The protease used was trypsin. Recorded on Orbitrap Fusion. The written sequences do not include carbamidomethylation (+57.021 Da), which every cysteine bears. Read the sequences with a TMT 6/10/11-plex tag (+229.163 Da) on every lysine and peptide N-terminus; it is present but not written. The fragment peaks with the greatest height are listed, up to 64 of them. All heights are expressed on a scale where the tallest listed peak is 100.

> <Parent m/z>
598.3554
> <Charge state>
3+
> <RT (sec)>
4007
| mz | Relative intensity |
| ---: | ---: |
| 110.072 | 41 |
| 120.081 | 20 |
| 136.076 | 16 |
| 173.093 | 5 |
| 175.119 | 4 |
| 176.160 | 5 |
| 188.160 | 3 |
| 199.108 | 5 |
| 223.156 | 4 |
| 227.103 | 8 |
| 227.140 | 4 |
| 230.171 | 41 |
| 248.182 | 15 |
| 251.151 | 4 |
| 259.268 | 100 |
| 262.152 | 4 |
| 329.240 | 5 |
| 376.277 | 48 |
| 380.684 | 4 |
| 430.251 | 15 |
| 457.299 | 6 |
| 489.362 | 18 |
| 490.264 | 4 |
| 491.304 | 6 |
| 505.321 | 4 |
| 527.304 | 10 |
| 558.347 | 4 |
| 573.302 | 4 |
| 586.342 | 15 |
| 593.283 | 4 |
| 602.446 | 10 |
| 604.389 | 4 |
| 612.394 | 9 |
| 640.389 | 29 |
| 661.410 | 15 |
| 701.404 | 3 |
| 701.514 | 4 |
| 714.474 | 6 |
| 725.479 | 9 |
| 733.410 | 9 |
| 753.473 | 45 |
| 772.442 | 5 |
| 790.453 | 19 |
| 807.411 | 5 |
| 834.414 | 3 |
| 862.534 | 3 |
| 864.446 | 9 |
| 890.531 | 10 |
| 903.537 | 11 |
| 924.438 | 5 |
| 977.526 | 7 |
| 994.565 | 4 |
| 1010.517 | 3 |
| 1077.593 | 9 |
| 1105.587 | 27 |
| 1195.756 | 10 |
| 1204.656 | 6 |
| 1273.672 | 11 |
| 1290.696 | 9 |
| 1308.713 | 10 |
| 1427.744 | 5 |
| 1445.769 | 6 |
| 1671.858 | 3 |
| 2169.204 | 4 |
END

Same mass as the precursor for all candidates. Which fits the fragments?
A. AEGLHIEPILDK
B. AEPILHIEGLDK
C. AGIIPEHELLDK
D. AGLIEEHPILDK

B, peptide AEPILHIEGLDK. Count of matched b and y ions: 4 for A, 11 for B, 3 for C and 3 for D.

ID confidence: near certain
Peak assignments: 110.072 imm H | 230.171 cleaved tag | 376.277 y1 | 430.251 b2 | 491.304 y2 | 527.304 b3 | 586.342 b9-H2O 2+ | 604.389 y3 | 612.394 a4 | 640.389 b4 | 661.410 y4 | 725.479 a5 | 753.473 b5 | 772.442 y5-H2O | 790.453 y5 | 862.534 a6 | 890.531 b6 | 903.537 y6